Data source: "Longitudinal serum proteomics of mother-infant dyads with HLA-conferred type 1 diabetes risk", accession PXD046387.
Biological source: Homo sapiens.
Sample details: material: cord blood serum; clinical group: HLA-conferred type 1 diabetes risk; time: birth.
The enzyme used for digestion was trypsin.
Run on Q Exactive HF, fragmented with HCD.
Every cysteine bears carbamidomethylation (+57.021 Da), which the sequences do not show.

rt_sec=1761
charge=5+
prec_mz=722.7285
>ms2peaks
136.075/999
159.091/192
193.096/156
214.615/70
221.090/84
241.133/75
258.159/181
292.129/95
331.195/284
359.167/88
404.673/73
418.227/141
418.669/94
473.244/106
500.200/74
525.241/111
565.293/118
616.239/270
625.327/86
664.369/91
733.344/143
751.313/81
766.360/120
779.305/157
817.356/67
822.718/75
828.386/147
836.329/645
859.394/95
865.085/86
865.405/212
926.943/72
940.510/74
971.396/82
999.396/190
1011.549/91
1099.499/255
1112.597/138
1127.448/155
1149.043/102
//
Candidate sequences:
1) DRSPCYGYQWVSEEHEEAHHTAYLVFSPSK, 0.99
Modified residues: only the fixed ones
Elemental formula: C161H225N43O51S
Precursor mass error: +0.2 ppm
Explained intensity: 82%
Backbone bonds with an ion: 17 of 29
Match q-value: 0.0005
Neutral mass: 3608.606 Da
Residues the ladder does not order: D1-S3, P4-C5, S12-E14, H15-H19, Y23-L24, P28-K30
Fragment annotation:
136.075: immonium Y
159.091: immonium W
193.096: int. YG-CO
221.090: int. YG
292.129: int. YQ
331.195: y3
359.167: b3
418.227: y4
418.669: b7^2
500.200: b8^2
565.293: y5
616.239: b5
625.327: y11^2
664.369: y6
733.344: y19^3
751.313: a6
766.360: y20^3
779.305: b6
828.386: y21^3
836.329: b7
926.943: y16^2
940.510: y8
971.396: a8
999.396: b8
1011.549: y9
1099.499: y19^2
1112.597: y10
1127.448: b9
1149.043: y20^2